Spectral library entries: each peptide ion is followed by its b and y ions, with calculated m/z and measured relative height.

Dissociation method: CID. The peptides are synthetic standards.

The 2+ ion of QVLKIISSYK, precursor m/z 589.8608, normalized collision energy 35
228.134, 165 (b2); 310.176, 128 (y2)
341.218, 116 (b3); 348.244, 5 (b6++)
355.708, 57 (y6++); 397.208, 129 (y3)
419.755, 50 (y7++); 435.276, 21 (b8++)
469.313, 91 (b4); 484.240, 529 (y4)
525.832, 143 (y9++); 597.324, 460 (y5)
695.481, 104 (b6); 710.408, 806 (y6)
782.513, 84 (b7); 838.503, 478 (y7)
869.545, 33 (b8); 951.587, 1000 (y8)
1032.609, 157 (b9); 1050.656, 65 (y9)

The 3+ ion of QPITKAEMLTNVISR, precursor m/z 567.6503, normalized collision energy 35
175.119, 57 (y1); 188.121, 2 (y3++)
226.119, 4 (b2); 262.151, 251 (y2)
284.676, 6 (b5++); 294.677, 49 (y5++)
339.203, 11 (b3); 345.201, 197 (y6++)
375.235, 1000 (y3); 384.716, 12 (b7++)
401.743, 76 (y7++); 440.250, 9 (b4)
467.263, 115 (y8++); 474.303, 354 (y4)
568.345, 3 (b5); 588.346, 563 (y5)
631.350, 37 (y11++); 639.382, 68 (b6)
663.858, 114 (b12++); 681.874, 69 (y12++)
689.394, 607 (y6); 720.400, 99 (b13++)
738.416, 182 (y13++); 802.478, 117 (y7)
899.466, 19 (b8); 933.519, 55 (y8)
1012.550, 4 (b9); 1062.561, 6 (y9)

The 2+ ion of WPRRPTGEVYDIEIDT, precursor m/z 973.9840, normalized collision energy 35
284.139, 1 (b2); 348.177, 1 (y3)
440.240, 5 (b3); 490.757, 16 (b8++)
540.291, 7 (b9++); 590.303, 3 (y5)
596.342, 14 (b4); 621.823, 23 (b10++)
679.336, 674 (b11++); 693.394, 2 (b5)
705.330, 2 (y6); 735.878, 21 (b12++)
754.367, 3 (y13++); 794.442, 4 (b6)
800.399, 146 (b13++); 832.418, 70 (y14++)
851.464, 7 (b7); 856.941, 33 (b14++)
868.393, 4 (y7); 880.944, 5 (y15++)
914.455, 1000 (b15++); 967.462, 1 (y8)
980.506, 5 (b8); 1079.574, 5 (b9)
1096.505, 1 (y9); 1153.526, 2 (y10)
1242.638, 3 (b10); 1254.574, 1 (y11)
1351.626, 9 (y12); 1357.665, 9 (b11)
1470.749, 2 (b12); 1507.728, 18 (y13)
1599.791, 1 (b13); 1663.829, 1 (y14)
1712.875, 1 (b14)

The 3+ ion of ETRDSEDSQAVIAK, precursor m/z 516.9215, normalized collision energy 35
147.113, 51 (y1); 166.121, 37 (y3++)
194.103, 5 (b3++); 218.150, 149 (y2)
231.098, 66 (b2); 251.173, 79 (y5++)
295.132, 55 (b5++); 315.203, 78 (y6++)
331.234, 276 (y3); 358.719, 184 (y7++)
387.199, 146 (b3); 416.232, 379 (y8++)
417.167, 156 (b7++); 430.302, 409 (y4)
480.753, 895 (y9++); 501.340, 1000 (y5)
502.226, 653 (b4); 524.269, 67 (y10++)
524.713, 67 (b9++); 560.231, 310 (b10++)
581.783, 145 (y11++); 589.258, 132 (b5)
629.398, 398 (y6); 701.826, 576 (b13++)
710.357, 196 (y13++); 716.430, 112 (y7)
718.300, 145 (b6); 831.457, 140 (y8)
833.327, 209 (b7); 920.359, 24 (b8)
1119.455, 4 (b10); 1218.523, 8 (b11)

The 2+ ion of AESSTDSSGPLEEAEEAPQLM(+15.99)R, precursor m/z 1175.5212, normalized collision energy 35
375.151, 2 (b4); 435.238, 20 (y3)
476.199, 7 (b5); 563.297, 10 (y4)
591.226, 42 (b6); 660.350, 1000 (y5)
678.258, 17 (b7); 731.387, 471 (y6)
765.290, 36 (b8); 793.380, 4 (y14++)
822.311, 29 (b9); 836.896, 8 (y15++)
860.429, 257 (y7); 880.412, 25 (y16++)
919.364, 7 (b10); 937.925, 34 (y17++)
988.449, 19 (y18++); 989.472, 287 (y8)
1031.965, 149 (y19++); 1032.448, 149 (b11)
1060.509, 274 (y9); 1075.481, 135 (y20++)
1140.003, 25 (y21++); 1161.491, 98 (b12)
1189.552, 274 (y10); 1290.533, 124 (b13)
1318.594, 195 (y11); 1361.570, 107 (b14)
1431.678, 21 (y12); 1490.613, 149 (b15)
1528.731, 270 (y13); 1585.753, 376 (y14)
1619.656, 347 (b16); 1672.785, 453 (y15)
1690.693, 715 (b17); 1759.817, 208 (y16)
1787.745, 17 (b18); 1874.844, 39 (y17)
1915.804, 34 (b19); 1975.891, 1 (y18)

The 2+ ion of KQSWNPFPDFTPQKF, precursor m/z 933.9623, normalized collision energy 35
294.181, 75 (y2); 344.193, 8 (b3)
422.240, 14 (y3); 490.248, 2 (y8++)
493.248, 3 (b8++); 519.293, 500 (y4)
530.272, 66 (b4); 612.308, 22 (y10++)
620.340, 149 (y5); 624.296, 7 (b10++)
644.315, 172 (b5); 669.330, 19 (y11++)
674.820, 4 (b11++); 723.346, 21 (b12++)
741.368, 46 (b6); 762.370, 11 (y12++)
767.409, 486 (y6); 787.375, 48 (b13++)
805.886, 8 (y13++); 851.423, 127 (b14++)
869.915, 188 (y14++); 882.436, 63 (y7)
888.436, 562 (b7); 979.488, 685 (y8)
985.489, 33 (b8); 1100.516, 688 (b9)
1126.557, 104 (y9); 1223.609, 1000 (y10)
1247.584, 226 (b10); 1337.652, 253 (y11)
1348.632, 956 (b11); 1445.685, 29 (b12)
1523.732, 80 (y12); 1573.743, 159 (b13)
1610.764, 223 (y13); 1738.822, 16 (y14)